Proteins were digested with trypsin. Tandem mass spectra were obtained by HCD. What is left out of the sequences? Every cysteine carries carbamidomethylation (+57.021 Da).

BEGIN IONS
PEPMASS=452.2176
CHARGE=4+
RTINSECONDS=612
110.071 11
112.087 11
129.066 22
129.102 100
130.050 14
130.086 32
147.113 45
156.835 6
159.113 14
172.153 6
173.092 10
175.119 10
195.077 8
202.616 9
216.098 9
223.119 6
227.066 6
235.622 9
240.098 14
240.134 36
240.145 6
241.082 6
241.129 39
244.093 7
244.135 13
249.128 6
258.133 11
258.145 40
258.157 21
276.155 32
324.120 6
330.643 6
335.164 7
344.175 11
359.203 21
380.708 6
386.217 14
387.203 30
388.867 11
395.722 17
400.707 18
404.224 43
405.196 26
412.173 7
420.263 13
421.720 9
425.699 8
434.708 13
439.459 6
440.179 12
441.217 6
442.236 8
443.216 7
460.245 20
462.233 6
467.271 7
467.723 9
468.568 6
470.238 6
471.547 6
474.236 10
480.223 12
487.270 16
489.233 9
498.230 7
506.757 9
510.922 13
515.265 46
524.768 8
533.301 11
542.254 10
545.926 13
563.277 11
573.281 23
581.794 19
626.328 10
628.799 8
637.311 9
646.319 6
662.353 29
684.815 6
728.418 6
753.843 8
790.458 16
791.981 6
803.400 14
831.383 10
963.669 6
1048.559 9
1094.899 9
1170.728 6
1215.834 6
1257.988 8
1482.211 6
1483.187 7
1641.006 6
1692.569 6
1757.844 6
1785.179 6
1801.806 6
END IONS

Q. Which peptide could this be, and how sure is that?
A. TREQENEEKEKEEK (99%)

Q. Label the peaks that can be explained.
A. 129.102 y1-18 | 515.265 b4 | 147.113 y1 | 258.145 y2-18 | 241.129 b2-17 | 276.155 y2 | 130.086 y1-17 | 387.203 b3 | 662.353 y5 | 405.196 y3 | 573.281 y9-17^2 | 258.157 b2 | 359.203 a3 | 460.245 y7^2 | 581.794 y9^2 | 395.722 y6^2 | 487.270 a4 | 258.133 b4^2 | 533.301 y4 | 112.087 immonium R-17 | 637.311 y10-18^2 | 524.768 y8^2 | 498.230 b4-17 | 240.145 b2-18 | 249.128 b4-18^2 | 646.319 y10^2